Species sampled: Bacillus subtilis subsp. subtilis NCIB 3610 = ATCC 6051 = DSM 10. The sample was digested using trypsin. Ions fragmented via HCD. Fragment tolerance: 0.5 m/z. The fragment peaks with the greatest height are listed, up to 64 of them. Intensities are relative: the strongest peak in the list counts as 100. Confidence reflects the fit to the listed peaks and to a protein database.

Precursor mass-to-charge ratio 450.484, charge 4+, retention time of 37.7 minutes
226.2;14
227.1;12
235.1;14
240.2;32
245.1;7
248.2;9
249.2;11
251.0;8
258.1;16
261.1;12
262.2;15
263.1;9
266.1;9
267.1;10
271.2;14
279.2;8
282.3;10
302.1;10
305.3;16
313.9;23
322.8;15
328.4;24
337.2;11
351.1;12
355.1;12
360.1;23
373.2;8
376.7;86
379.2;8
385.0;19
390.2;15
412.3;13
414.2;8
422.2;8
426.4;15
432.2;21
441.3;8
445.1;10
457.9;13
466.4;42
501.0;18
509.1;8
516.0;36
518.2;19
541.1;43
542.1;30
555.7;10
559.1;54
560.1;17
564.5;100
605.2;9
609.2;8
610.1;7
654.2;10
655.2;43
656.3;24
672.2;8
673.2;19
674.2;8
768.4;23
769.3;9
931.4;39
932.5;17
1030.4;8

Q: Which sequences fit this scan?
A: EKWDIPVYLHQNEK [secure]

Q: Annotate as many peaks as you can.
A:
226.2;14 [?]
227.1;12 [?]
235.1;14 [?]
240.2;32 [b2-18]
245.1;7 [?]
248.2;9 [?]
249.2;11 [?]
251.0;8 [?]
258.1;16 [b2]
261.1;12 [?]
262.2;15 [?]
263.1;9 [?]
266.1;9 [?]
267.1;10 [?]
271.2;14 [?]
279.2;8 [?]
282.3;10 [?]
302.1;10 [?]
305.3;16 [?]
313.9;23 [?]
322.8;15 [?]
328.4;24 [y5^2]
337.2;11 [?]
351.1;12 [?]
355.1;12 [?]
360.1;23 [?]
373.2;8 [y3-17]
376.7;86 [y9^3]
379.2;8 [?]
385.0;19 [?]
390.2;15 [y3]
412.3;13 [?]
414.2;8 [y10^3]
422.2;8 [?]
426.4;15 [?]
432.2;21 [?]
441.3;8 [?]
445.1;10 [?]
457.9;13 [?]
466.4;42 [y7^2]
501.0;18 [?]
509.1;8 [?]
516.0;36 [y8^2]
518.2;19 [y4]
541.1;43 [b4-18]
542.1;30 [?]
555.7;10 [?]
559.1;54 [b4]
560.1;17 [b4 13C]
564.5;100 [y9^2]
605.2;9 [?]
609.2;8 [?]
610.1;7 [?]
654.2;10 [?]
655.2;43 [y5]
656.3;24 [y5 13C]
672.2;8 [b5]
673.2;19 [?]
674.2;8 [?]
768.4;23 [y6]
769.3;9 [?]
931.4;39 [y7]
932.5;17 [y7 13C]
1030.4;8 [y8]

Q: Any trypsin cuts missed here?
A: 1, on the C-terminal side of K2.

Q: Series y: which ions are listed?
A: y3, y4, y5, y6, y7, y8, y9 and y10.

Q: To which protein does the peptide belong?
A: Probable metallo-hydrolase YqgX (yqgX, P54501), residues 68 to 81.